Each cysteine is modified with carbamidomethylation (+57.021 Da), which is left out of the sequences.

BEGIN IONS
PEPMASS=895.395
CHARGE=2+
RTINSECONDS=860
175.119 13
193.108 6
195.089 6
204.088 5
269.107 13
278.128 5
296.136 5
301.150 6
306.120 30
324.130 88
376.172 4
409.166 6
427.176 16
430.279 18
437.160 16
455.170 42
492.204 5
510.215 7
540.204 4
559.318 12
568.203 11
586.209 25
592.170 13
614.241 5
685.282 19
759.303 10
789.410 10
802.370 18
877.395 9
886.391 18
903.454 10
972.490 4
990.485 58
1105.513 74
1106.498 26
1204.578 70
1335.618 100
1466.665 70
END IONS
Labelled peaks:
y1 +R 175.12
y4 +GVV 430.28
y5 +E 559.32
y7 +TE 789.41
y8 +N 903.45
y9 +S 990.49
y10 +D 1105.51
y11 +V 1204.58
y12 +M 1335.62
y13 +M 1466.67
y14²⁺ +H 802.37
b3 +EGH 324.13
b4 +M 455.17
b5 +M 586.21
b6 +V 685.28
b3-H2O 306.12
b4-H2O 437.16
b5-H2O 568.20
a3 296.14
a4 427.18
parent-H2O²⁺ 886.39
int(GH) 195.09
int(HM) 269.11
Match: EGHMMVDSNTEEGVVR (confidence 99%)
Formula: C71H116N22O28S2
Intensity explained: 87%
Order not fixed by the main ion series: E1-G2, T10-E11, G13-V15

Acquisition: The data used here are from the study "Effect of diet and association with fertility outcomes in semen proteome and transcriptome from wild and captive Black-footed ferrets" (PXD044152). Biological source: Mustela nigripes. Semen from wild and captive black-footed ferrets kept on different diets (wild prairie dog diet, control horsemeat diet, vitamin E supplemented diet, carcass diet) was profiled by proteomics and transcriptomics to explore links between diet, captivity and fertility. For proteomics, semen from animals of the same diet group was pooled because protein amounts were small. Sample details: material: semen (pooled by diet group); method: C18 nanoLC 60 min, Orbitrap Exploris 480, data-dependent acquisition. Peptides were produced with trypsin as the protease.